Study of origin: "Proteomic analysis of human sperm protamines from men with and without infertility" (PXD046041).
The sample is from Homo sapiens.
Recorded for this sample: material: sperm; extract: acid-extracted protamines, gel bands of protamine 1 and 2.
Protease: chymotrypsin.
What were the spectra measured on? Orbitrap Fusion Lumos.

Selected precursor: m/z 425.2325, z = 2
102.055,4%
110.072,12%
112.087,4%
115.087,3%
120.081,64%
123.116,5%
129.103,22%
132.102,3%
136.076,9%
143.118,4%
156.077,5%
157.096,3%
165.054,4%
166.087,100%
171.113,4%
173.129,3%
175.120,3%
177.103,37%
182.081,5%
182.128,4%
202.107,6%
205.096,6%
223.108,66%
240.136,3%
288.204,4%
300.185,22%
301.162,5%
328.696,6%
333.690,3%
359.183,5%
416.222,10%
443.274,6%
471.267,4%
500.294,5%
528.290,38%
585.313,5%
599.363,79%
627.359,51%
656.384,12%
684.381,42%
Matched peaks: 112.087 -> R-17 immonium, 120.081 -> F immonium, 129.103 -> int(GV-28), 143.118 -> int(GL-28), 157.096 -> int(GV), 166.087 -> y(1), 171.113 -> int(GL), 205.096 -> y(2)-18, 223.108 -> y(2), 301.162 -> b(3), 333.690 -> b(8)-18^2+, 443.274 -> a(5), 471.267 -> b(5), 500.294 -> a(6), 528.290 -> b(6), 599.363 -> a(7), 627.359 -> b(7), 656.384 -> a(8), 684.381 -> b(8)
Proposed peptides:
  SGRGLGVGF 0.99
Calculated mass: 848.4505 Da
Error: -0.0 ppm
Cleavages seen: 5 of 8
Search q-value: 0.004
Protein match: Keratin, type II cytoskeletal 5 (KRT5, P13647)
Protein's organism: Homo sapiens
Precursor neutral mass: 848.450 Da
Stretches of unproven order: S1-R3, G4-L5